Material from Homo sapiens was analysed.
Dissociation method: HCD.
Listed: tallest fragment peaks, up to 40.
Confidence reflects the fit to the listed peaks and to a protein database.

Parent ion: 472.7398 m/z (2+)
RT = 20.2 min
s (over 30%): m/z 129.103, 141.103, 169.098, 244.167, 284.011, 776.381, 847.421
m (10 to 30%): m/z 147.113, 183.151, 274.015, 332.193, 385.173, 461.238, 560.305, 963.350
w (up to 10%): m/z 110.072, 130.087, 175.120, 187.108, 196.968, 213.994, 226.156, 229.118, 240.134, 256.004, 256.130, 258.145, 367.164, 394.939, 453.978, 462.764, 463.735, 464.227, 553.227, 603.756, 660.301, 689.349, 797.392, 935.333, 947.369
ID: PASEVEGQK (prob. 0.99)
Mods: none
Monoisotopic mass: 943.4611 Da
Intensity explained: 63%
Source protein: C-Jun-amino-terminal kinase-interacting protein 3 (MAPK8IP3, Q9UPT6)
Position in protein: 1270-1278
Taxon: Homo sapiens
Peak annotations:
129.103: y1-H2O
130.087: y1-NH3
141.103: a2
147.113: y1
169.098: b2
229.118: internal-EV
256.130: b3
258.145: y2-NH3
332.193: y3
367.164: b4-H2O
385.173: b4
461.238: y4
463.735: precursor-H2O²⁺
464.227: precursor-NH3²⁺
560.305: y5
689.349: y6
776.381: y7
847.421: y8